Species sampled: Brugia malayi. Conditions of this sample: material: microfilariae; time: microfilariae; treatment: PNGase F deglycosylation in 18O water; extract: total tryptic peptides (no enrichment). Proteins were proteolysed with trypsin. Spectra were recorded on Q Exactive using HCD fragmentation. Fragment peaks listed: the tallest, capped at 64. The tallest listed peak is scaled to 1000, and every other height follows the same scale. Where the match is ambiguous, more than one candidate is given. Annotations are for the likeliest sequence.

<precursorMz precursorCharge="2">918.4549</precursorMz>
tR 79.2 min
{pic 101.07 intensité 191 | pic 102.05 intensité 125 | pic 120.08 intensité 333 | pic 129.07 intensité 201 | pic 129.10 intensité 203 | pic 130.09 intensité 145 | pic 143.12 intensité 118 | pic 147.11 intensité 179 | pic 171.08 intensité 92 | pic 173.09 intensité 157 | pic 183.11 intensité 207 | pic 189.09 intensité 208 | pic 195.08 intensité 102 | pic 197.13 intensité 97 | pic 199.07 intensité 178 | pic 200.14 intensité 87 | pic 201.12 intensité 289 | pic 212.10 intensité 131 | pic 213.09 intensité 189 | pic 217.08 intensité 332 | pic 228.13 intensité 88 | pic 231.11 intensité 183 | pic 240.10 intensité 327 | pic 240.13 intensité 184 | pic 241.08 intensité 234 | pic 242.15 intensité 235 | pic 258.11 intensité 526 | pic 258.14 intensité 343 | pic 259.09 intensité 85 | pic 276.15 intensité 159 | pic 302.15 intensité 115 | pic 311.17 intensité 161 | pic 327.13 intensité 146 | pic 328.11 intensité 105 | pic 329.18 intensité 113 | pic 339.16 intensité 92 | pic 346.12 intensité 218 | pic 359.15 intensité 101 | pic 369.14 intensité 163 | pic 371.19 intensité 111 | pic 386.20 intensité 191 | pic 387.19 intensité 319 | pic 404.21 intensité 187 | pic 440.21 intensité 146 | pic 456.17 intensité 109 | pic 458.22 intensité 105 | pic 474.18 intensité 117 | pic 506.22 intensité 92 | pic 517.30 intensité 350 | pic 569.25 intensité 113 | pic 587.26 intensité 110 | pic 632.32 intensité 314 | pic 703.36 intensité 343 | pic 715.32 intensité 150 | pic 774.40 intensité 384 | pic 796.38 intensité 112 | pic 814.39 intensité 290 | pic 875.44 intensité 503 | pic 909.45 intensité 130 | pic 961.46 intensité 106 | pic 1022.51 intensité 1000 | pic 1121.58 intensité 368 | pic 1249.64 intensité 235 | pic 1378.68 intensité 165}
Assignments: 101.07: a2, 102.05: Imm-E, 120.08: Imm-F, 129.07: b2, 129.10: y1-H2O, 130.09: y1-NH3, 147.11: y1, 173.09: int(TA), 183.11: int(LS-H2O), 189.09: int(SE-CO), 199.07: int(SE-H2O), 200.14: int(QV-CO), 201.12: int(LS), 217.08: int(SE), 228.13: int(QV), 240.10: int(EQ-H2O), 241.08: int(EE-H2O), 242.15: b3, 258.11: int(EQ), 258.14: y2-H2O, 259.09: int(EE), 276.15: y2, 311.17: b4-H2O, 328.11: int(SEE-H2O), 329.18: b4, 346.12: int(SEE), 359.15: int(TAAD), 371.19: int(LQE), 386.20: y3-H2O, 387.19: y3-NH3, 404.21: y3, 440.21: b5-H2O, 458.22: b5, 474.18: int(SEEQ), 517.30: y4, 569.25: b6-H2O, 587.26: b6, 632.32: y5, 703.36: y6, 715.32: b7, 774.40: y7, 796.38: b8-H2O, 814.39: b8, 875.44: y8, 909.45: prec-H2O^2, 961.46: b9, 1022.51: y9, 1121.58: y10, 1249.64: y11, 1378.68: y12
ID: AGLSEEQVFTAADLQEK
Assignment confidence: 99%
Competing matches: nothing close
Modifications: none; Chemical formula: C79H126N20O30; Explained intensity: 86%; Protein match: Bm2144 (Bm2144, A0A1P6BIF5); Residues: 173-189; Measured neutral mass: 1834.895 Da; Residues the ladder does not order: A1-G2